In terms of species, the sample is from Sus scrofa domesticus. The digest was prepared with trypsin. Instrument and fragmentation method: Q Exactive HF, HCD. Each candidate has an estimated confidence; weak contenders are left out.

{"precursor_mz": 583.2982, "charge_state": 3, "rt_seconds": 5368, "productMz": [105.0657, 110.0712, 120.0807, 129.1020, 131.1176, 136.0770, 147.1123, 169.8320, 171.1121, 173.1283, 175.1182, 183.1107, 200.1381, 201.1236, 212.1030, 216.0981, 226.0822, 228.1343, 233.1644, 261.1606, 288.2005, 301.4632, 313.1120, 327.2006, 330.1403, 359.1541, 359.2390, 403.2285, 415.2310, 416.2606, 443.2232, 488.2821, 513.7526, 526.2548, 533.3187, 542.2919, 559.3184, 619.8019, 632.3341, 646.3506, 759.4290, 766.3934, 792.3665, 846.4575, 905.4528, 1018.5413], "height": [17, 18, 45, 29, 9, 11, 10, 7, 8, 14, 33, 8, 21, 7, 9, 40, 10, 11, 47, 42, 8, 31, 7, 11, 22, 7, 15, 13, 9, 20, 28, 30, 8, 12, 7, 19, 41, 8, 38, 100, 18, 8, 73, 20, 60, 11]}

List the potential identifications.
SQNIVADSSSLSAEAIR
Probability correct: 0.99
Next best: -

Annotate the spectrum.
175.1182 -> y1, 216.0981 -> b2, 288.2005 -> y2, 313.1120 -> b3-NH3, 327.2006 -> int. NIV, 330.1403 -> b3, 359.1541 -> int. SAEA, 359.2390 -> y3, 415.2310 -> a4, 443.2232 -> b4, 488.2821 -> y4, 542.2919 -> b5, 559.3184 -> y5, 646.3506 -> y6, 759.4290 -> y7, 846.4575 -> y8

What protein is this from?
Spectrin beta chain (A0A480YNX2), residues 1557 to 1573; it is shared, with other genes numbering 9.